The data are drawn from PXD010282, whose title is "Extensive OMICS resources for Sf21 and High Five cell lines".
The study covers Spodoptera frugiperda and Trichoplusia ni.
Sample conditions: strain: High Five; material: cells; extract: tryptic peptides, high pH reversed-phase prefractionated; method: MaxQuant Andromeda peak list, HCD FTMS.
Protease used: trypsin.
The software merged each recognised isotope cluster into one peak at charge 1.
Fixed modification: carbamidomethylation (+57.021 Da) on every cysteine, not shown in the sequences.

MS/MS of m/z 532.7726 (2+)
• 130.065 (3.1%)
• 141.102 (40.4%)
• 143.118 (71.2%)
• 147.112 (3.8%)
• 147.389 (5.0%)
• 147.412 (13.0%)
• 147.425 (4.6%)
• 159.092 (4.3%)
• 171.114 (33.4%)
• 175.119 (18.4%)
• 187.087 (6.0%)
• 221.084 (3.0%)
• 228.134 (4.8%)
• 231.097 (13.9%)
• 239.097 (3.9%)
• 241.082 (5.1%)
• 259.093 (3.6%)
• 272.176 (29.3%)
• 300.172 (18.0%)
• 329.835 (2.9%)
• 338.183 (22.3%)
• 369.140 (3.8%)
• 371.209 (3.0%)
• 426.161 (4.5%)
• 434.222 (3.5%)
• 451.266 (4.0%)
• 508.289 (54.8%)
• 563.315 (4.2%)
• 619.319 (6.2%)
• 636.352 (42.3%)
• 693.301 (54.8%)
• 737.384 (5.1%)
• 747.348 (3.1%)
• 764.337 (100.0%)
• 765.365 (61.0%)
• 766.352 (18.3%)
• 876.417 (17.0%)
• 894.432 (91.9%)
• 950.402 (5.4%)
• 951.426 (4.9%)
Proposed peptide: GLEEQGLYR
How sure: 99%
PTMs: none
Monoisotopic mass: 1063.5298 Da
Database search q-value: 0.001
From protein: Rho GTPase-activating protein Graf (LOC118270991, A0A9R0EW45)
Protein's organism: Spodoptera frugiperda
Neutral mass: 1063.531 Da
Interpreted peaks: y1 (175.119), y2 (338.183), y3 (451.266), y4 (508.289), y5 (636.352), y7 (894.432), b2 (171.114), y5-NH3 (619.319), y7-H2O (876.417), a2 (143.118), internal-EE-CO (231.097), internal-EE-H2O (241.082), internal-EE (259.093)